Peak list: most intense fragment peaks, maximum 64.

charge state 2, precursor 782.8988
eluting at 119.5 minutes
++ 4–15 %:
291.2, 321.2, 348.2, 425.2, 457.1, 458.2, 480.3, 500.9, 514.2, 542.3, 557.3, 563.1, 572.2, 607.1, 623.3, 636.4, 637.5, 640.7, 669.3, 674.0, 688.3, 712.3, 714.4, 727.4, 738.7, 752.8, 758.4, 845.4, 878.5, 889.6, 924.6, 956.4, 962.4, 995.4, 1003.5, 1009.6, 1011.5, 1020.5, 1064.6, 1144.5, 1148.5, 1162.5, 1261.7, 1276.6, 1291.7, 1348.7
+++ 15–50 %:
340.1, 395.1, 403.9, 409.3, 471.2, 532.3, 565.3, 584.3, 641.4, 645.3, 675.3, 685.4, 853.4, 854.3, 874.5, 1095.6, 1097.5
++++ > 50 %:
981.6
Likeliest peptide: (pyro)-QVEMIGAAHLEGGAAK
Conf.: high, 99%
Formula: C67H109N19O22S
Error: +7.4 ppm
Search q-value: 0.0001
Observed mass: 1563.783 Da
Labelled peaks: 981.6 -> y11; 853.4 -> y9; 641.4 -> b6; 340.1 -> b3; 854.3 -> y9 iso1; 532.3 -> y6; 645.3 -> y7; 471.2 -> b4; 584.3 -> b5; 1162.5 -> b11; 712.3 -> b7; 1144.5 -> b11-H2O; 514.2 -> y6-H2O; 924.6 -> y10; 727.4 -> y15++; 1276.6 -> b13; 623.3 -> b6-H2O

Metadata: The sample under study is from Leishmania donovani. Conditions of this sample: strain: HU3; material: promastigote cells; time: mid-logarithmic growth phase; medium: RPMI with 10% fetal bovine serum and hemin. Protease for the digest: trypsin. Instrument: LTQ Orbitrap Velos. Low-resolution MS/MS; allow 0.5 m/z on fragment masses.